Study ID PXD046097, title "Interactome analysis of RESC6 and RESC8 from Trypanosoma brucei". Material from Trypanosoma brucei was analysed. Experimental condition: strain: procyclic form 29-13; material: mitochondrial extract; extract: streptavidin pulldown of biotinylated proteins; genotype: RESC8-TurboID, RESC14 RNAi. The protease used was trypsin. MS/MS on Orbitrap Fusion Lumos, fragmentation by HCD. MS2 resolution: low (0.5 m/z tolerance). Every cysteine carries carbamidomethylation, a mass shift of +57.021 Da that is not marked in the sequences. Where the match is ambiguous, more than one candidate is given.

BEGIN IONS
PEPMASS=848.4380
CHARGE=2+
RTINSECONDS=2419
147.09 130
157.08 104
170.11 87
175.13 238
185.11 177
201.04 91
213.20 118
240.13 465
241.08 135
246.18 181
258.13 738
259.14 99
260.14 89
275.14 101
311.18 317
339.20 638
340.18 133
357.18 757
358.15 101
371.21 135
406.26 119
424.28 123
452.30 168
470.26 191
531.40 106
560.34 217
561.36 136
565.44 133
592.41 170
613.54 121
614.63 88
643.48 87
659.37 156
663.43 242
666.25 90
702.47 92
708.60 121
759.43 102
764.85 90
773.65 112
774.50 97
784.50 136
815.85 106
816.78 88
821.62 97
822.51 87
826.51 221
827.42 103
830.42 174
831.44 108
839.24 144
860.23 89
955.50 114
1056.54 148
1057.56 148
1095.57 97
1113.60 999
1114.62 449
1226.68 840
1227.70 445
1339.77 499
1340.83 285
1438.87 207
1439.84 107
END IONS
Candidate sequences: {"EQVILGTEYAGEMKK": "99%"}
Theoretical neutral mass: 1694.8549 Da
Bonds covered: 12 of 14
Protein: Phosphoenolpyruvate carboxykinase (ATP), glycosomal (P13735)
Identified fragments:
147.09,y1
240.13,b2-18
258.13,b2
275.14,y2
339.20,b3-18
357.18,b3
358.15,b3+i
406.26,y3
452.30,b4-18
470.26,b4
565.44,b5-18
592.41,y5
663.43,y6
826.51,y7
827.42,y7+i
955.50,y8
1056.54,y9
1095.57,y10-18
1113.60,y10
1114.62,y10+i
1226.68,y11
1227.70,y11+i
1339.77,y12
1340.83,y12+i
1438.87,y13
1439.84,y13+i